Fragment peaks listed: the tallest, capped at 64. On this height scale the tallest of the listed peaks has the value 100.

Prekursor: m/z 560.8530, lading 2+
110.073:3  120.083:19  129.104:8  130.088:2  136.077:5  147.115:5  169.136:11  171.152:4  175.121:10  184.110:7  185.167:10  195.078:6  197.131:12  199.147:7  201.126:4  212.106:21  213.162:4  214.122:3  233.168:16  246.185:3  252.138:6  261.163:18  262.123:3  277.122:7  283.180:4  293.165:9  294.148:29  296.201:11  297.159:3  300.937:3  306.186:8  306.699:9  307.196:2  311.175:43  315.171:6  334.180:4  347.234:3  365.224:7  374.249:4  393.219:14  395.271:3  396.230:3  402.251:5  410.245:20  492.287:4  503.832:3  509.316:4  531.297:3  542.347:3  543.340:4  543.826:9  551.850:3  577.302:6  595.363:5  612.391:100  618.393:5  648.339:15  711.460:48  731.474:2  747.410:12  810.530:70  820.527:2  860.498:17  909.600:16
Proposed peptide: NPVVVPILNR, confident
Bonds covered: 7 of 9 | Neutral mass: 1119.691 Da | Order not fixed by the main ion series: P6-I7, L8-N9
Peak identities: 175.121 [y1+], 402.251 [y3+], 612.391 [y5+], 306.699 [y5++], 711.460 [y6+], 810.530 [y7+], 909.600 [y8+], 503.832 [y9++], 212.106 [b2+], 311.175 [b3+], 410.245 [b4+], 509.316 [b5+], 595.363 [y5-NH3+], 195.078 [b2-NH3+], 293.165 [b3-H2O+], 294.148 [b3-NH3+], 393.219 [b4-NH3+], 492.287 [b5-NH3+], 184.110 [a2+], 283.180 [a3+], 551.850 [precursor-H2O++], 169.136 [internal PV-CO], 171.152 [internal VV-CO], 197.131 [internal PV], 199.147 [internal VV], 296.201 [internal PVV], 395.271 [internal PVVV]

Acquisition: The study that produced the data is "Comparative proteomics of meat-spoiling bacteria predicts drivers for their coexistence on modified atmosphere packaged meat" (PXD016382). Sample details: material: bacterial cells; medium: meat simulation medium; time: exponential growth phase. Enzymatic digestion was performed using trypsin. How were the spectra acquired? On Q Exactive HF-X, using HCD.